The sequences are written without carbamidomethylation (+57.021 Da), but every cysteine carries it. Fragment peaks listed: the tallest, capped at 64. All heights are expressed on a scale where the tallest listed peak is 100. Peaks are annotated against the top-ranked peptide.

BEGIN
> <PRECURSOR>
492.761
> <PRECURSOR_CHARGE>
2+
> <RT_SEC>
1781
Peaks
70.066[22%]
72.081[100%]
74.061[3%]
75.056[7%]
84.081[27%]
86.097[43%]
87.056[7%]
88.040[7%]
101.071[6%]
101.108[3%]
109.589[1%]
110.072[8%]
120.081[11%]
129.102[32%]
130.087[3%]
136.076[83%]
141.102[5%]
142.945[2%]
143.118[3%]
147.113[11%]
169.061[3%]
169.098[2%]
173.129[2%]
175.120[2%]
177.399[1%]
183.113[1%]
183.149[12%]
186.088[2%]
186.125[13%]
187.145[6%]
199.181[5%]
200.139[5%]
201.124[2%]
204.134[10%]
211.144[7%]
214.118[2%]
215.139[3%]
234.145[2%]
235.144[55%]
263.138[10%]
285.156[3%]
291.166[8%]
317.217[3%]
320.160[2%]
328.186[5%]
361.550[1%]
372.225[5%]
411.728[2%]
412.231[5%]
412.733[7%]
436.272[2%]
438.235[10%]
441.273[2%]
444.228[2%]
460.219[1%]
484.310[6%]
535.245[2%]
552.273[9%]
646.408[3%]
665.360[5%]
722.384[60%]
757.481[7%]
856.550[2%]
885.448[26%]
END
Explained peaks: 147.113: y1+ +K, 234.145: y2+ +S, 291.166: y3+ +G, 438.235: y4+ +F, 552.273: y5+ +N, 665.360: y6+ +L, 722.384: y7+ +G, 885.448: y8+ +Y, 263.138: b2+ +VY, 320.160: b3+ +G, 129.102: y1-H2O+, 130.087: y1-NH3+, 535.245: y5-NH3+, 235.144: a2+, 285.156: internal-GLN, 72.081: imm. V, 84.081: imm. K-NH3, 86.097: imm. L/I, 87.056: imm. N, 101.108: imm. K, 120.081: imm. F, 136.076: imm. Y
Hits:
* VYGLNFGSK	0.99
Mods: none; Chemical formula: C46H69N11O13; Calculated monoisotopic mass: 983.5076 Da; Intensity explained: 72%; Protein match: Protein enabled homolog (ENAH, Q8N8S7); Residues: 86-94; Measured neutral mass: 983.507 Da; Order not shown by the fragments: none

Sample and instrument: The material is from Homo sapiens. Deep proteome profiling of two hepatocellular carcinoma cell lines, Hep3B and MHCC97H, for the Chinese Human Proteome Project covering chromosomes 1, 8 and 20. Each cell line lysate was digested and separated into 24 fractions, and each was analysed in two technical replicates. Conditions of this sample: run type: fraction series; strain: Hep3B; material: cells; health: hepatocellular carcinoma; method: Q Exactive, data-dependent LC-MS/MS; fraction: fraction 12. The method of fragmentation was HCD.